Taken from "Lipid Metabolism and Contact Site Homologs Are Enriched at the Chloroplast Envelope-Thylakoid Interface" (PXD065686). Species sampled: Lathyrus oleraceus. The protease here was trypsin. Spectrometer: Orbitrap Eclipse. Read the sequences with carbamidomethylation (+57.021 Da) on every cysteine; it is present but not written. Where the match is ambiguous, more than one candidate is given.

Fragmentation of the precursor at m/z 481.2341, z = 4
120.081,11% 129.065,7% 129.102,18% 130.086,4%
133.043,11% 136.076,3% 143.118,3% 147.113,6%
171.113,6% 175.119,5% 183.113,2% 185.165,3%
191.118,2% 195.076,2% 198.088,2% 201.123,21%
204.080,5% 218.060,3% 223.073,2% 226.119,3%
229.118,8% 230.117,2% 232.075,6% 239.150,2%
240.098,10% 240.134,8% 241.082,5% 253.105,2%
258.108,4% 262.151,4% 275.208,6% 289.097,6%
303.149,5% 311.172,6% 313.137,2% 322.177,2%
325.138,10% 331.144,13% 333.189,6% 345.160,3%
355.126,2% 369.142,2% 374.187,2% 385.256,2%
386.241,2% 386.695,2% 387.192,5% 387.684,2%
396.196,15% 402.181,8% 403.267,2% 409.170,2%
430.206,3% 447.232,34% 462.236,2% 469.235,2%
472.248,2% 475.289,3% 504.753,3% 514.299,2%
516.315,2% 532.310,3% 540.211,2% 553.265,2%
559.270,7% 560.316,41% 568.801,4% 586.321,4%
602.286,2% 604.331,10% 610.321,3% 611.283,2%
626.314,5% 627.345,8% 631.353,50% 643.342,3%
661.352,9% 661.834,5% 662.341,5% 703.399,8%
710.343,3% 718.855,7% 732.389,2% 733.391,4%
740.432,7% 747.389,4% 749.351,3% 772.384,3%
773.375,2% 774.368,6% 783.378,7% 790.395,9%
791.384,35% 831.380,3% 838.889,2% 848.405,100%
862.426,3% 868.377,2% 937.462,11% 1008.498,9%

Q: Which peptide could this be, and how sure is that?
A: VEQENADKAFEEEQKK (99%)

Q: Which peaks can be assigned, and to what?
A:
y(1): 147.113
y(2): 275.208
y(3): 403.267
y(4): 532.310
y(5): 661.352
y(6): 790.395
y(7): 937.462
y(7)++: 469.235
y(8): 1008.498
y(8)++: 504.753
y(9)++: 568.801
y(10)++: 626.314
y(11)++: 661.834
y(12)++: 718.855
y(13)++: 783.378
b(2): 229.118
y(1)-H2O: 129.102
y(1)-NH3: 130.086
y(3)-H2O: 385.256
y(3)-NH3: 386.241
y(4)-H2O: 514.299
y(5)-H2O: 643.342
y(5)-H2O++: 322.177
y(6)-H2O: 772.384
y(6)-NH3: 773.375
y(6)-H2O++: 386.695
y(6)-NH3++: 387.192
y(12)-NH3++: 710.343
y(13)-H2O++: 774.368
y(14)-NH3++: 838.889
a(2): 201.123
DKAF internal: 462.236
F immonium: 120.081
y(11)++ 13C: 662.341
Probably co-isolated: KLQEQIVEAEKK/3 at m/z 481.61, with y(4) 475.289, y(5) 604.331, b(5) 627.345, y(6) 703.399, b(6) 740.432